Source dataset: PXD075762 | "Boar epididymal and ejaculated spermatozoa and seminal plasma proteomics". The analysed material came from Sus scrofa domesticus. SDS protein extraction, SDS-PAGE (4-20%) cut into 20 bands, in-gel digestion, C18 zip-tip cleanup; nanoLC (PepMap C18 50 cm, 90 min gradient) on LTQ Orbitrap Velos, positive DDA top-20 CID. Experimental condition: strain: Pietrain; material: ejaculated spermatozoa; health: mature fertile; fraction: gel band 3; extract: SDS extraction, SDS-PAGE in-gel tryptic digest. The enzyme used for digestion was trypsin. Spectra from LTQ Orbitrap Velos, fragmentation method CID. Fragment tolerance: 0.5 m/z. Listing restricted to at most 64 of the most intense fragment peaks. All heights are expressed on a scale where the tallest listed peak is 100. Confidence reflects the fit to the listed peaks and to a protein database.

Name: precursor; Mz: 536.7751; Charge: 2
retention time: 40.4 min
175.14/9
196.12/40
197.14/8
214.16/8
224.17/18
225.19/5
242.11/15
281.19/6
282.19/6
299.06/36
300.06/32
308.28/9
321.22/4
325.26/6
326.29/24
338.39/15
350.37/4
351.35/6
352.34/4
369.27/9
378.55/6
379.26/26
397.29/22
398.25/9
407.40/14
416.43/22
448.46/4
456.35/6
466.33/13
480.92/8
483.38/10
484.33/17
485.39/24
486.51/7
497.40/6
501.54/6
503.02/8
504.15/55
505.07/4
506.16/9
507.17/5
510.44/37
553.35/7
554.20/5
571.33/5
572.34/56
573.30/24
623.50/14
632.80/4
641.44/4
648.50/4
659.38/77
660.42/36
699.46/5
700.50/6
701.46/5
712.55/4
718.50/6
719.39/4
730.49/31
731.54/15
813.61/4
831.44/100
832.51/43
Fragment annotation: 175.14 is y1, 338.39 is y2, 485.39 is y3, 572.34 is y4, 659.38 is y5, 730.49 is y6, 831.44 is y7, 416.43 is y7²⁺, 242.11 is b2, 641.44 is y5-H2O, 712.55 is y6-H2O, 224.17 is b2-H2O, 325.26 is b3-H2O, 326.29 is b3-NH3, 397.29 is b4-NH3, 483.38 is b5-H2O, 484.33 is b5-NH3, 571.33 is b6-NH3, 718.50 is b7-NH3, 214.16 is a2, 486.51 is y3 iso1, 573.30 is y4 iso1, 660.42 is y5 iso1, 731.54 is y6 iso1, 832.51 is y7 iso1
Peptide: QITASSFYR
Reliability: firm
Mods: none; Elemental formula: C48H73N13O15; Theoretical neutral mass: 1071.5349 Da; Precursor error: +0.7 ppm; Matched intensity: 57%; Cleavages seen: 7 of 8; Precursor neutral mass: 1071.536 Da; Residues whose order the peaks leave open: Q1-I2